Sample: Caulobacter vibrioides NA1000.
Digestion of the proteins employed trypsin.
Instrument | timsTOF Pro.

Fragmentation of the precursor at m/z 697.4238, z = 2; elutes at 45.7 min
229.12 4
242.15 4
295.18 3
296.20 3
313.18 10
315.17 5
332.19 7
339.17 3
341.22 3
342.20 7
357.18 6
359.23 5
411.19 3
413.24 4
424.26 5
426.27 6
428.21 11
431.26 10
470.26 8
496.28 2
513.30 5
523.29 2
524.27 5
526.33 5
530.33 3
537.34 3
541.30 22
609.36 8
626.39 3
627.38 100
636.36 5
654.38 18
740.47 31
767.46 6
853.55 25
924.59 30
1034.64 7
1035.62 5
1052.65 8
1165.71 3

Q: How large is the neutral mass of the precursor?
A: The expression (m/z − 1.00728) × 2 evaluates to 1392.833 Da.

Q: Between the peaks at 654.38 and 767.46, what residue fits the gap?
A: Measured gap 113.08 versus residue mass 113.08: a match to leucine or isoleucine (L/I).

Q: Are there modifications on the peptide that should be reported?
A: Negative.

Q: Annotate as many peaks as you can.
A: y3 +QGK = 332.19, y4 +V = 431.26, y5 +V = 530.33, y6 +P = 627.38, y7 +I = 740.47, y8 +L = 853.55, y9 +A = 924.59, y10 +Q = 1052.65, b2 +LD = 229.12, b3 +L = 342.20, b4 +Q = 470.26, b5 +A = 541.30, b6 +L = 654.38, b7 +I = 767.46, y3-NH3 = 315.17, y5-NH3 = 513.30, y10-NH3 = 1035.62, b5-H2O = 523.29, b5-NH3 = 524.27, a6 = 626.39, internal LQ = 242.15, internal PVV = 296.20, internal DLQ = 357.18, internal PVVQ = 424.26, internal LQAL = 426.27, internal DLQA = 428.21

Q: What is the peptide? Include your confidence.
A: LDLQALIPVVQGK, 99%

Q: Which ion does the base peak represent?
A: The signal at m/z 627.38 is annotated y6: the last 6 residues (PVVQGK), charge 1+.

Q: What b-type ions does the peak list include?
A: b2, b3, b4, b5, b6 and b7.

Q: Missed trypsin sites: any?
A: There are none.

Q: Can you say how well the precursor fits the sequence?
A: Expected m/z 697.4243; deviation -0.7 ppm.